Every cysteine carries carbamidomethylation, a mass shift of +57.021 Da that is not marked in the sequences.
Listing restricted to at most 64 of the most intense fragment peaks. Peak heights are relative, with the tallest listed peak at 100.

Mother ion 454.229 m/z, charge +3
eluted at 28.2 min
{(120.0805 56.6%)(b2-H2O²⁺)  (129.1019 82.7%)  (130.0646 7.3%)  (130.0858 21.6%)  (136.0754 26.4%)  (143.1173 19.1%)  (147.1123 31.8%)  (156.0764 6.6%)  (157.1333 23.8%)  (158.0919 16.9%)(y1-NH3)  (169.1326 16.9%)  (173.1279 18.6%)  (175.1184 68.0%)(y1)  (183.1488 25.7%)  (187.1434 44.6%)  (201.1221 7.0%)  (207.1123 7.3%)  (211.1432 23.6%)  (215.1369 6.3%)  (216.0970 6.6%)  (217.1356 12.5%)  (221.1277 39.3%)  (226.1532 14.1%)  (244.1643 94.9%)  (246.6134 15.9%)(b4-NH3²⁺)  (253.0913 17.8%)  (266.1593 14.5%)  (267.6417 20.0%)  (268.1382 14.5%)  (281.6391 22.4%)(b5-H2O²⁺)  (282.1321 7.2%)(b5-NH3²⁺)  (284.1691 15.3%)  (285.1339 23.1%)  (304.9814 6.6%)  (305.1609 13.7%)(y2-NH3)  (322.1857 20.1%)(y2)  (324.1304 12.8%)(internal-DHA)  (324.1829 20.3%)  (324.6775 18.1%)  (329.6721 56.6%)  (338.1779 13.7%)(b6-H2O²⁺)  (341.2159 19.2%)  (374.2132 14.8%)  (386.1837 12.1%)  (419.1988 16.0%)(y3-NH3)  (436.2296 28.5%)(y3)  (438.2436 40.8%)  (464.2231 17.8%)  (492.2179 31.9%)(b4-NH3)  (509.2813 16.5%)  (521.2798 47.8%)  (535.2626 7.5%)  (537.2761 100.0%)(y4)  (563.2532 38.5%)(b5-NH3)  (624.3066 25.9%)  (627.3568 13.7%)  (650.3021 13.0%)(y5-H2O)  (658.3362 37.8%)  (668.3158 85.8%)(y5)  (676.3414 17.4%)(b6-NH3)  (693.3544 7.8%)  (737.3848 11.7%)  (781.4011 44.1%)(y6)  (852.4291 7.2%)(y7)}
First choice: QKDHALMTNFR (prob. 99%)
Molecular formula: C58H93N19O17S
Monoisotopic mass: 1359.6718 Da
Share of listed intensity explained: 38%
Bonds covered: 7 of 10

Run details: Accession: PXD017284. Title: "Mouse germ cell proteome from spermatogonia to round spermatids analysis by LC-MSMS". Sample organism: Mus musculus. Sample conditions: material: male germ cells; fraction: fraction 4. The digest was prepared with trypsin. Peptides were fragmented with HCD and the spectra were recorded on Q Exactive HF.